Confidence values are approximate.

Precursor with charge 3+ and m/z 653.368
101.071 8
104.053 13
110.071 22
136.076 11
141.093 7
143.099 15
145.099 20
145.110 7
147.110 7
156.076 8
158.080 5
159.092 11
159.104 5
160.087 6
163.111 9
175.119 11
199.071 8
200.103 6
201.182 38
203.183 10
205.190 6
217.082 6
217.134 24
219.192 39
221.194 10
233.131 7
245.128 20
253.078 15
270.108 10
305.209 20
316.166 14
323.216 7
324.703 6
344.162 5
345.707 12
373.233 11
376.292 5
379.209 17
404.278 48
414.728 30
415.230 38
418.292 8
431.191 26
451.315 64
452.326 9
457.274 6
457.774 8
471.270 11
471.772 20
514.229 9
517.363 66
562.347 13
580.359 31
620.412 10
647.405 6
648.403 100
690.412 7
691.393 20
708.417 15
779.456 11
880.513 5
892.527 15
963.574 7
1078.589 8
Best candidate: (+304.21)-VLMPFADTAQEK(+304.21) (prob. 0.99)
Modified residues: an iTRAQ 8-plex tag on the N-terminus and an iTRAQ 8-plex tag on K12
Intensity explained: 53%
Bonds covered: 10 of 11
Taxon: Penaeus vannamei
Order not shown by the fragments: P4-F5
What each peak is:
b3 648.403
b2 517.363
y1 451.315
b1 404.278
y2 580.359
PFAD internal 431.191
PF-CO internal 217.134
PF internal 245.128
y3-NH3 691.393
b5 892.527
y3 708.417
PFA internal 316.166
imm. M 104.053
y2-H2O 562.347
y3-H2O²⁺ 345.707
y4 779.456
a3 620.412
DT-H2O internal 199.071
b7 1078.589
imm. Q 101.071
y3-H2O 690.412
b6 963.574
AQ internal 200.103
DT internal 217.082
y5 880.513

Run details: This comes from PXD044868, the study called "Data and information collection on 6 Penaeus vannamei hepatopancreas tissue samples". Material from Penaeus vannamei was analysed. Sample conditions: material: hepatopancreas; treatment: white spot syndrome virus infection; time: 12 h post infection. Proteolysis was carried out with trypsin. Instrument: Q Exactive HF.